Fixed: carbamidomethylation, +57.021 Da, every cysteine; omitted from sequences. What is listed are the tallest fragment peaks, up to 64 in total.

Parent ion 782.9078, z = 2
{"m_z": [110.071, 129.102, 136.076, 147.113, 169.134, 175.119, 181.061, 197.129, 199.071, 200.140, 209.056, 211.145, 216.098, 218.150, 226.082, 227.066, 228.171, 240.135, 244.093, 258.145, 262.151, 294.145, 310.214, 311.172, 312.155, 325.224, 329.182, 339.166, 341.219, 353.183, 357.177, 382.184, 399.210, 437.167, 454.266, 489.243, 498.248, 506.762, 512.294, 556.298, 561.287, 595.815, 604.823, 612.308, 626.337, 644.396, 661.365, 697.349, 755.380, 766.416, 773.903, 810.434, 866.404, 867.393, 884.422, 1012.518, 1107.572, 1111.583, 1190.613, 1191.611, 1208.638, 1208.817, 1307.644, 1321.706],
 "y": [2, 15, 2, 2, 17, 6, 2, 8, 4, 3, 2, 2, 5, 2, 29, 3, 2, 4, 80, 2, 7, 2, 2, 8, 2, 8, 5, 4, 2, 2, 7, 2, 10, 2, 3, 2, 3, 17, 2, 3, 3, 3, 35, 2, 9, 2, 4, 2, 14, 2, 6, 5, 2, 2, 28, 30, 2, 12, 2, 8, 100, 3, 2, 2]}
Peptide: ENIPVKEENIHSR
Confidence in the match: 99%
PTMs: none
Calculated mass: 1563.8005 Da
Mass error: +0.3 ppm
Assigned peaks:
  1208.638 y10
  244.093 b2
  604.823 y10^2+
  1012.518 y8
  226.082 b2-18
  884.422 y7
  169.134 internal-PV-28
  506.762 y8^2+
  755.380 y6
  1111.583 y9
  399.210 y3
  626.337 y5
  1191.611 y10-17
  325.224 internal-PVK
  197.129 internal-PV
  262.151 y2
  357.177 b3
  175.119 y1
  773.903 precursor-18^2+
  329.182 a3
  810.434 b7
  216.098 a2
  240.135 internal-KE-18
  339.166 b3-18
  661.365 y11^2+
  556.298 y9^2+
  498.248 y8-17^2+
  227.066 b2-17
  454.266 internal-PVKE
  595.815 y10-18^2+
  110.071 Imm-H
  211.145 internal-IP
  512.294 y4
  867.393 y7-17
  697.349 internal-PVKEEN
  866.404 y7-18
  310.214 internal-IPV
  228.171 internal-VK
  258.145 internal-KE
  382.184 y3-17

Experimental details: Organism of origin: Homo sapiens. Experimental condition: clinical group: histologically normal; time: adult; material: testis; extract: basic reversed-phase peptide fractionation; method: basic reversed-phase fractionation, LTQ Orbitrap Elite; fraction: 15. The peptides result from digestion with trypsin. The fragments were produced by HCD.